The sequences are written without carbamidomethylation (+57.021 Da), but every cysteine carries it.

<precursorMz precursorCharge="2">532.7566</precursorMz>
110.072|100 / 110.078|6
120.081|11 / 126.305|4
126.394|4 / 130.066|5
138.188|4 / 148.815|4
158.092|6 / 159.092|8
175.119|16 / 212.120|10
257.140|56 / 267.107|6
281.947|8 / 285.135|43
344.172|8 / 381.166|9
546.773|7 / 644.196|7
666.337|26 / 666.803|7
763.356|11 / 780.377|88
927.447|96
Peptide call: HFNASFWR (near certain)
Chemical formula: C51H65N15O11
Monoisotopic mass: 1063.4988 Da
Intensity explained: 87%
From protein: Galactosylceramide sulfotransferase (GAL3ST1, Q99999)
Residues: 310-317
Taxon: Homo sapiens
Measured neutral mass: 1063.499 Da
Residues whose order the peaks leave open: A4-W7
Identified fragments:
110.072: Imm-H
120.081: Imm-F
158.092: y1-NH3
159.092: Imm-W
175.119: y1
257.140: a2
285.135: b2
344.172: y2-NH3
381.166: b3-H2O
666.337: y5
763.356: y6-NH3
780.377: y6
927.447: y7

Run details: Sample: Homo sapiens. Digestion: trypsin. The data were collected using HCD fragmentation.